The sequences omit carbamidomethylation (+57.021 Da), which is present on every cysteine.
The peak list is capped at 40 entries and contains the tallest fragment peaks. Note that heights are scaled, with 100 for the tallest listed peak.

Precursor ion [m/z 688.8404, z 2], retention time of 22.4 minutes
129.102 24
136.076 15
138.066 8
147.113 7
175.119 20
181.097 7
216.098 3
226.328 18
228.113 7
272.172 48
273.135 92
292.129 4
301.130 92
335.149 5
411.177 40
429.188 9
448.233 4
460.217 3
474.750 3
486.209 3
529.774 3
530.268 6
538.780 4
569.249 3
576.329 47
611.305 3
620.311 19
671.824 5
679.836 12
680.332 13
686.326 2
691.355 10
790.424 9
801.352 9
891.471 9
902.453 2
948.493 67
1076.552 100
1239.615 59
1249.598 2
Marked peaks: y(1) +R 175.12, y(2) +C 335.15, y(3) +L 448.23, y(4) +K 576.33, y(5) +D 691.36, y(6) +V 790.42, y(7) +T 891.47, y(8) +G 948.49, y(8)++ 474.75, y(9) +Q 1076.55, y(9)++ 538.78, y(10) +Y 1239.62, y(10)++ 620.31, b(2) +HY 301.13, b(3) +Q 429.19, b(4) +G 486.21, b(6) +TV 686.33, b(7) +D 801.35, y(9)-H2O++ 529.77, y(9)-NH3++ 530.27, y(10)-H2O++ 611.31, b(3)-H2O 411.18, b(5)-H2O 569.25, a(2) 273.14, precursor-H2O++ 679.84, precursor-NH3++ 680.33, int. YQ 292.13, immonium Y 136.08
Proposed sequence: HYQGTVDKLCR (99%)
Calculated monoisotopic mass: 1375.6667 Da
Mass error: -0.3 ppm
Matched intensity: 83%
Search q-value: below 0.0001
Residues the ladder does not order: none

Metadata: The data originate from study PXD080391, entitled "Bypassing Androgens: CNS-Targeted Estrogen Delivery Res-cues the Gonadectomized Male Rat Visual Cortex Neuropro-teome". Organism of origin: Rattus norvegicus. Experimental condition: strain: Brown Norway; material: visual cortex. Protease for the digest: trypsin. The experiment used Orbitrap Exploris 480 as its mass spectrometer.